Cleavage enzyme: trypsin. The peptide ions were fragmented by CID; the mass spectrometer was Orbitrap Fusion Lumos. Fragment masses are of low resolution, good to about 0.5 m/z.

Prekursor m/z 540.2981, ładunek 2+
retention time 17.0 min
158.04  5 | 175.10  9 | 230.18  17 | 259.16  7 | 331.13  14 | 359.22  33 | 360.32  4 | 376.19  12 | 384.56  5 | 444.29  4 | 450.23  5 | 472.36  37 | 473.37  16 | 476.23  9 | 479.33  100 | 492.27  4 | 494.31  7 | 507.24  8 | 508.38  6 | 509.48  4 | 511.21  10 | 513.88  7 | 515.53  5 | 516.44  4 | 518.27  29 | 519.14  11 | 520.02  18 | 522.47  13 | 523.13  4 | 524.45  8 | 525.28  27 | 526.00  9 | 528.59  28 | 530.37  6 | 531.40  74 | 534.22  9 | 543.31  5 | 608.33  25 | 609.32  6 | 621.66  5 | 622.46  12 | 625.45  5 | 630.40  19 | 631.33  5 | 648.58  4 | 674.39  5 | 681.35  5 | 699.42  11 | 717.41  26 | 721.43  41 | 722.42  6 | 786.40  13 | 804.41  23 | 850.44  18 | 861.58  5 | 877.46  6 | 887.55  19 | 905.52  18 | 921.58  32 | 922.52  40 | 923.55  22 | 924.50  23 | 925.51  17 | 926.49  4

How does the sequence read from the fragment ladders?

From precursor m/z 540.2981 and charge 2+, the neutral mass comes to 1078.582 Da.

We read the y series from the C-terminus, starting from water plus a proton (19.018):
y1 175.10: +156.08 = R
y(n) 450.23: +275.13 = a gap that could be C(+57.02) + D, or F + Q, or M(+15.99) + Q
y(n) 608.33: +158.10 = a gap that could be A + S, or G + T
y(n) 721.43: +113.10 = L/I
Final y -> MH+: 358.16 = E with the terminal +229.16

Start at 1.007 (a proton) and follow the b series from the N-terminus:
b1 359.22: +358.21 = E with the terminal +229.16
b2 472.36: +113.14 = L/I
b3 543.31: +70.95 = A
b4 630.40: +87.09 = S
b5 717.41: +87.01 = S
b6 804.41: +87.00 = S
b7 905.52: +101.11 = T
Mass difference, last b ion to MH+ minus H2O: 156.06 = R

Matched to [+229.1629]-ELASSSTR, 1078.582 Da calc. The masses do not tell L from I, so that choice is not read from the ladders.

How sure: very high
Fragment annotation:
m/z 158.04: y1-NH3
m/z 175.10: y1
m/z 259.16: y2-NH3
m/z 331.13: a1
m/z 359.22: b1
m/z 360.32: b1 isotope
m/z 444.29: a2
m/z 450.23: y4
m/z 472.36: b2
m/z 525.28: b3-H2O
m/z 531.40: parent-H2O²⁺
m/z 543.31: b3
m/z 608.33: y6
m/z 609.32: y6 isotope
m/z 630.40: b4
m/z 631.33: b4 isotope
m/z 699.42: b5-H2O
m/z 717.41: b5
m/z 721.43: y7
m/z 722.42: y7 isotope
m/z 786.40: b6-H2O
m/z 804.41: b6
m/z 877.46: a7
m/z 887.55: b7-H2O
m/z 905.52: b7